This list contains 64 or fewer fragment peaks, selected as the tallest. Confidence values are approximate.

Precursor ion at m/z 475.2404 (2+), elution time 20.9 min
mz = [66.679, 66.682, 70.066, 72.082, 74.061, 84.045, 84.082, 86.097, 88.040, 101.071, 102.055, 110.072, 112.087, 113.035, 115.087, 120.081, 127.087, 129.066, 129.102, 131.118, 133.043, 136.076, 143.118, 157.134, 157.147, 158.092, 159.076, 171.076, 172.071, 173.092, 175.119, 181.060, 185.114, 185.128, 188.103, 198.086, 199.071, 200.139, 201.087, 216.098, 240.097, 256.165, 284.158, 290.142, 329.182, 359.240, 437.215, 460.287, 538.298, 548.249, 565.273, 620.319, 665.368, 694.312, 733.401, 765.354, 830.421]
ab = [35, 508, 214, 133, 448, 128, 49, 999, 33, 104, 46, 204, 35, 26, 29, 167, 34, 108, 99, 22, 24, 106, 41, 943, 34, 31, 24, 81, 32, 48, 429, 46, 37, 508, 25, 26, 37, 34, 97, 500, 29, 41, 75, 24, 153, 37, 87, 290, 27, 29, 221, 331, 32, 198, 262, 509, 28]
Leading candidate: ALAEQFDR
Estimated confidence: 0.99
Modifications: none
Cleavages seen: 6 of 7
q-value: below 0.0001
Protein match: Glycosyltransferase (CCNA_01065, A0A0H3C5G2)
Location: 303-310
Ions assigned: 84.045: immonium E-H2O | 86.097: immonium L/I | 88.040: immonium D | 101.071: immonium Q | 102.055: immonium E | 112.087: immonium R-NH3 | 120.081: immonium F | 157.134: a2 | 158.092: y1-NH3 | 173.092: int(AE-CO) | 175.119: y1 | 185.128: b2 | 201.087: int(AE) | 256.165: b3 | 290.142: y2 | 437.215: y3 | 548.249: y4-NH3 | 565.273: y4 | 694.312: y5 | 765.354: y6

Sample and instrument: Derived from Caulobacter vibrioides. Sample conditions: strain: NA1000 derivative; material: cells; extract: anti-FLAG co-immunoprecipitation after formaldehyde crosslinking. The sample was digested using trypsin. Instrument and fragmentation method: Q Exactive Plus, HCD.